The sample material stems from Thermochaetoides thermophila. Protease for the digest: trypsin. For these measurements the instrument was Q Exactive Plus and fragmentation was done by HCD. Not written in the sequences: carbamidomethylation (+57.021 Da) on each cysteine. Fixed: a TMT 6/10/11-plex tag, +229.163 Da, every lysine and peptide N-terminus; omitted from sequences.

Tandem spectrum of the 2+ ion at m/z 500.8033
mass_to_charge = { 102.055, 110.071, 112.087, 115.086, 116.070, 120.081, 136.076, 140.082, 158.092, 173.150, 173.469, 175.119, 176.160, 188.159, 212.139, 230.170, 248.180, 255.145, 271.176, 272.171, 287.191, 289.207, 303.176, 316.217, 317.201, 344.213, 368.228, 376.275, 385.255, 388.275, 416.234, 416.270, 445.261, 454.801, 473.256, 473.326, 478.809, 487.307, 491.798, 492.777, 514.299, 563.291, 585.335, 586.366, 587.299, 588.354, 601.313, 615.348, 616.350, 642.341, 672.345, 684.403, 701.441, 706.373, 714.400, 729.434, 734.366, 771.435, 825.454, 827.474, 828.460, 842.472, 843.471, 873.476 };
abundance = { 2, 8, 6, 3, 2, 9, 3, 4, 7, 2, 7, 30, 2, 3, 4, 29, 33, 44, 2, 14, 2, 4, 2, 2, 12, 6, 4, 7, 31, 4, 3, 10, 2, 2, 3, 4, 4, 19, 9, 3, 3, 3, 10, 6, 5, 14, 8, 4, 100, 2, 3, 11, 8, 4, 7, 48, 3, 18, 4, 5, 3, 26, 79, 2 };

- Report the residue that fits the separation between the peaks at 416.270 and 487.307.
  Observed 71.037, residue mass 71.037, matched to alanine (A).

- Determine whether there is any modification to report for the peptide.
  No reportable modification.

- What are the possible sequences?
  SVAELPR (99%)

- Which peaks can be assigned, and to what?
  y1 at 175.119 | y2 at 272.171 | y3 at 385.255 | y4 at 514.299 | y5 at 585.335 | y6 at 684.403 | b1 at 317.201 | b2 at 416.270 | b3 at 487.307 | b4 at 616.350 | b5 at 729.434 | y1-NH3 at 158.092 | y2-NH3 at 255.145 | y3-NH3 at 368.228 | a1 at 289.207 | a2 at 388.275 | a4 at 588.354 | a5 at 701.441 | parent-H2O 2+ at 491.798 | imm E at 102.055 | imm R-NH3 at 112.087 | cleaved tag at 230.170

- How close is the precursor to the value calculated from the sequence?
  The calculated m/z comes out at 500.8031, for an error of +0.5 ppm.

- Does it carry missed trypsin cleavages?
  Zero missed sites.